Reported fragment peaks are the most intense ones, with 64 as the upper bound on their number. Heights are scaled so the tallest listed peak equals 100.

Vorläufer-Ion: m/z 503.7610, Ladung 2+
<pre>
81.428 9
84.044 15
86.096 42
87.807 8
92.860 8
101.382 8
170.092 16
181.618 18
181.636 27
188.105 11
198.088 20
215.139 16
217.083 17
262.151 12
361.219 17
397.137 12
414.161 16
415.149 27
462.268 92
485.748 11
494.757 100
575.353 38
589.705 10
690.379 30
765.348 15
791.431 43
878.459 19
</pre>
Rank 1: QSTDITVSR
ID confidence: secure
Next best: nothing close
PTMs: none
Monoisotopic mass: 1005.5091 Da
Precursor error: -1.6 ppm
Precursor neutral mass: 1005.507 Da
Residues the ladder does not order: S8-R9
Ions assigned: immonium Q-NH3 at 84.044, immonium L/I at 86.096, a2 at 188.105, b2-H2O at 198.088, IT internal at 215.139, TD internal at 217.083, y2 at 262.151, y3 at 361.219, b4-H2O at 414.161, b4-NH3 at 415.149, y4 at 462.268, p-H2O^2 at 494.757, y5 at 575.353, y6 at 690.379, y7 at 791.431, y8 at 878.459

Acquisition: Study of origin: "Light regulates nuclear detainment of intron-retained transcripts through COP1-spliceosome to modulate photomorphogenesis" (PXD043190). Species sampled: Arabidopsis thaliana. Sample details: genotype: DCS1 overexpression (YFP tag); treatment: immunoprecipitation bait DCS1 (YFP tag). Protease used: trypsin. Spectra were acquired by HCD fragmentation; the instrument was Orbitrap Fusion.